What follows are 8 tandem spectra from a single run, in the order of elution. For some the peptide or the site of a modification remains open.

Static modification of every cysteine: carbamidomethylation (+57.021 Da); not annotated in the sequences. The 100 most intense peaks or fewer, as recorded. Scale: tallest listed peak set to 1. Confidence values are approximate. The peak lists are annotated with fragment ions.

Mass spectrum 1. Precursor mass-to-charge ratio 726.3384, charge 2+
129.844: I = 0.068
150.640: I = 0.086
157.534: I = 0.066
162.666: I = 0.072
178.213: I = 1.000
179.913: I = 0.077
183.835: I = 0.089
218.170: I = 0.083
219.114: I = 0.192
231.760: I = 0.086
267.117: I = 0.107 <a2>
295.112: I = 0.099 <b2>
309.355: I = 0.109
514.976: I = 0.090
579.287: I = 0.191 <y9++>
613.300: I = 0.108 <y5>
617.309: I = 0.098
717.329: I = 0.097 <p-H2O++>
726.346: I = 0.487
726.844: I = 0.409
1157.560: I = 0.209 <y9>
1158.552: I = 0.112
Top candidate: YMSQSK[GG]HTEAR, 60% or anything else, 40%

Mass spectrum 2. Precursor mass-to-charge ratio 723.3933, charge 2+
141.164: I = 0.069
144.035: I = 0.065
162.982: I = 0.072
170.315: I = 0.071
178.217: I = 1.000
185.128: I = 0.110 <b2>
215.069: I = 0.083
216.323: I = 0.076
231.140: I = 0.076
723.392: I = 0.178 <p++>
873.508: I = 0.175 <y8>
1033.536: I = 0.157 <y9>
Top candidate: AIVECAGGK[GG]VLSK, 80% or AIVECAGGKVLSK[GG], 10%
Protein match: PAX-interacting protein 1 (PAXIP1, Q6ZW49)

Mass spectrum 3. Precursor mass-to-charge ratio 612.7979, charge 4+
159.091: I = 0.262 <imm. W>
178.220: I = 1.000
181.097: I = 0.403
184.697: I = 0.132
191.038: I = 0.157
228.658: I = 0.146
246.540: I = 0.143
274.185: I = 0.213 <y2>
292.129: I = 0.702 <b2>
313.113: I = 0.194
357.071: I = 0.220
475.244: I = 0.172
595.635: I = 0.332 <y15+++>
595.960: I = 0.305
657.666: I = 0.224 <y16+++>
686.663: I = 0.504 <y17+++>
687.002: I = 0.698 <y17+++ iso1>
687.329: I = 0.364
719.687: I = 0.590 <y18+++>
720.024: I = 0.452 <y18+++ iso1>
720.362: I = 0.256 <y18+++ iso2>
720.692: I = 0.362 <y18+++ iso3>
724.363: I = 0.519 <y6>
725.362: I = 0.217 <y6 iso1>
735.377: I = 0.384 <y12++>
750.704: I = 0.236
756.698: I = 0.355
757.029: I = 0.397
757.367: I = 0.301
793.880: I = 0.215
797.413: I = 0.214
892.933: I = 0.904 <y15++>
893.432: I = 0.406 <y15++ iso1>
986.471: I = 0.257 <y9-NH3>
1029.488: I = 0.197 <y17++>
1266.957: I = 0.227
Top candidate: YQVSWSLDHK[GG]SAHAGTYEVR, 90%
Precursor error: +0.3 ppm
Explained intensity: 59%
Cleavages seen: 7 of 19
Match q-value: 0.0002
Protein match: Translocon-associated protein subunit delta (SSR4, P51571)
Residues whose order the peaks leave open: Y1-Q2, S6-D8, H9-A14, G15-E18, V19-R20

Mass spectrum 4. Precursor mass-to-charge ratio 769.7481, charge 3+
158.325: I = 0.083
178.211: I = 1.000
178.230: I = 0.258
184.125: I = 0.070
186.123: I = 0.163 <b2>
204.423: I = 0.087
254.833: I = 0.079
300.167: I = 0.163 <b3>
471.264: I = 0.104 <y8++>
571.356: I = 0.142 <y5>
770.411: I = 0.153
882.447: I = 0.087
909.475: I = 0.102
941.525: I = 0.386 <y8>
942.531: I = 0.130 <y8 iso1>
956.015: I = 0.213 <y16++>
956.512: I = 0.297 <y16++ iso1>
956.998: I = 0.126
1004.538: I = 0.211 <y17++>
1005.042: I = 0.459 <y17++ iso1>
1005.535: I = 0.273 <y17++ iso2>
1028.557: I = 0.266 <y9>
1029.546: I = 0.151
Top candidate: GKNPPPEFAK[GG]VSPCLPVLSR, 80% or GK[GG]NPPPEFAKVSPCLPVLSR, 10%
Protein match: Importin subunit alpha-7 (KPNA6, O60684)

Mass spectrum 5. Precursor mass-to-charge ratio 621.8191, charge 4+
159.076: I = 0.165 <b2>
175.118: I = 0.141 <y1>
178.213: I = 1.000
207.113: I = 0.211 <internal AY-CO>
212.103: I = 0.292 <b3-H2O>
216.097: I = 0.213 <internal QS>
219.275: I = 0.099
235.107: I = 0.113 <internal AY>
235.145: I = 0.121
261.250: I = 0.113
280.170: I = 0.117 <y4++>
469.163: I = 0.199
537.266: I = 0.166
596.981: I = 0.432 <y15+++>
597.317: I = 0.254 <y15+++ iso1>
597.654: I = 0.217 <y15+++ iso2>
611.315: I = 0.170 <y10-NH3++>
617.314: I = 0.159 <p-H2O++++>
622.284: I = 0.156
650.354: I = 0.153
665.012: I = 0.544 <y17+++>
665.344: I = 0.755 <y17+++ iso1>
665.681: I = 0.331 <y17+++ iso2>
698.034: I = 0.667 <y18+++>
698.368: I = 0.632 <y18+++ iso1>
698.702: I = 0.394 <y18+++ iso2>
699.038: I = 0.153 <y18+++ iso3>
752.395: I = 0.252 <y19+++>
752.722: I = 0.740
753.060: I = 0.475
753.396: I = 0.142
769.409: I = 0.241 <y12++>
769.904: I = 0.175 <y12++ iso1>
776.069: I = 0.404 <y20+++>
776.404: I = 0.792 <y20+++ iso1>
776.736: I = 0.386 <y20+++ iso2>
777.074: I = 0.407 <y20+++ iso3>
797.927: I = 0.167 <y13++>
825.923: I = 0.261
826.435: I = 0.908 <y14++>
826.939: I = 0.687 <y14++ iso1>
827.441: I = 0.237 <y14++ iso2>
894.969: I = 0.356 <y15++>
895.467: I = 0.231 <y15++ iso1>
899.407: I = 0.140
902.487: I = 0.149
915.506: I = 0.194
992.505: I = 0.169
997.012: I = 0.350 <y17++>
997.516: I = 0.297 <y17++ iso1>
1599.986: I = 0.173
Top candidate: GTAYVGFHGGLWQSVHIDDLRR, 90%
Precursor error: +0.6 ppm
Explained intensity: 73%
Cleavages seen: 10 of 21
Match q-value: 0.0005
Protein match: E3 ubiquitin-protein ligase RNF213 (RNF213, Q63HN8)
Residues whose order the peaks leave open: G1-T2, G6-F7, L11-D18, D19-R21

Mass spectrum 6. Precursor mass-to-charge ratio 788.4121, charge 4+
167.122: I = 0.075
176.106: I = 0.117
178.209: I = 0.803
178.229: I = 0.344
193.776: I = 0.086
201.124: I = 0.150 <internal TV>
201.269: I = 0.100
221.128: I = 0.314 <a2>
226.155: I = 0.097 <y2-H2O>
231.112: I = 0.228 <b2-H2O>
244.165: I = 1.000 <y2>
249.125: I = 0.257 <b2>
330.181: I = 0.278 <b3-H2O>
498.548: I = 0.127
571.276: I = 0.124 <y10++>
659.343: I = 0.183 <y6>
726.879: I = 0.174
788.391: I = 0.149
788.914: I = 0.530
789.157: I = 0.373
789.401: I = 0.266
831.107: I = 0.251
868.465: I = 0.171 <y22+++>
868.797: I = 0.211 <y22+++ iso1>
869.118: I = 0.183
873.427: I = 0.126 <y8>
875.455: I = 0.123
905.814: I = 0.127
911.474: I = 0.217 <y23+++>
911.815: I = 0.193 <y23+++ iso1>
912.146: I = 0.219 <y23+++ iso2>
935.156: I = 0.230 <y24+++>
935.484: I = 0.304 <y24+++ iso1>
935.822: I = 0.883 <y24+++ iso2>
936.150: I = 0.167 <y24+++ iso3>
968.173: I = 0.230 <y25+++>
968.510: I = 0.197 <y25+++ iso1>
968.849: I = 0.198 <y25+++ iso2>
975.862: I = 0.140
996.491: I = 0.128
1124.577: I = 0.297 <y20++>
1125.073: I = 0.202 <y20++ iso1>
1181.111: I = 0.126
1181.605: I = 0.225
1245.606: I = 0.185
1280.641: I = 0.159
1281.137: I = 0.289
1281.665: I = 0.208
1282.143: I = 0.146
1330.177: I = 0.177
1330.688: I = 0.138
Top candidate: FTVAELK[GG]QLVARPDVVEMHDVTAQDPK, 90%
Precursor error: +0.4 ppm
Explained intensity: 53%
Cleavages seen: 9 of 26
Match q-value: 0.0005
Protein match: Splicing factor 3B subunit 2 (SF3B2, Q13435)
Residues whose order the peaks leave open: F1-T2, L6-K7, Q8-E17, M18-H19, D20-V21, T22-D25, P26-K27

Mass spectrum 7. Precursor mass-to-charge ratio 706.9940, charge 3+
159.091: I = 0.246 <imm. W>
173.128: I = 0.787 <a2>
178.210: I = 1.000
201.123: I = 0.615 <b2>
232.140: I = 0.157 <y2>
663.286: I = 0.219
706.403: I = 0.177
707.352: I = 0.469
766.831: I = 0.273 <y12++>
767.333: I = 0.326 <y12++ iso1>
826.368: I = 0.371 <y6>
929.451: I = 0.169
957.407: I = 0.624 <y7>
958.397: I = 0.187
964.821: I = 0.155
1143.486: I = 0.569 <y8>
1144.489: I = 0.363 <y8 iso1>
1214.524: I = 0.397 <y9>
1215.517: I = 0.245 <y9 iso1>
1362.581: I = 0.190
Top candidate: SLVTWGNFAWMYYHMGR, 90%
Precursor error: -0.1 ppm
Explained intensity: 66%
Cleavages seen: 7 of 16
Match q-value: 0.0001
Protein match: Antiviral innate immune response effector IFIT1 (IFIT1, P09914)
Residues whose order the peaks leave open: S1-L2, V3-W5, G6-F8, Y12-M15, G16-R17

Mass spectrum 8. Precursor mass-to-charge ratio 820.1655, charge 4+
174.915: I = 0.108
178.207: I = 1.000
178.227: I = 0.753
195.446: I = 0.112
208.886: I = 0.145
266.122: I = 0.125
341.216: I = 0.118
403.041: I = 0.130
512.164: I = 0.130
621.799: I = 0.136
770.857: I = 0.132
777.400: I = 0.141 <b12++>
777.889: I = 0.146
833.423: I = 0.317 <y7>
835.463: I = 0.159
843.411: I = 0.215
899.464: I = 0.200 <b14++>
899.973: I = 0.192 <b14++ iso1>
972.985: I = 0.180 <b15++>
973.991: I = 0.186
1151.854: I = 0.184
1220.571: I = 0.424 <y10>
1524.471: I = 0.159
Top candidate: KAFITEDK[GG]TELYMLFINCLEDSILEK, 35% or K[GG]AFITEDKTELYMLFINCLEDSILEK, 25% or anything else, 40%

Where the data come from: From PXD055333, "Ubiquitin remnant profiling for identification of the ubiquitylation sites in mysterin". Source organism: Homo sapiens. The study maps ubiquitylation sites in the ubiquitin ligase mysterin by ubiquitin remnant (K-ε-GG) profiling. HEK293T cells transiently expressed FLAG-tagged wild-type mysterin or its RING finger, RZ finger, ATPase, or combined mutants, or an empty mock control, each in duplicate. Recorded for this sample: strain: HEK293T; material: cells; genotype: mysterin RING finger and RZ finger mutant (H4014N/H4509A) overexpression; extract: K-ε-GG ubiquitin remnant peptide enrichment. Proteins were cut into peptides with trypsin. Fragmentation was carried out by HCD, with Orbitrap Fusion Lumos as the instrument.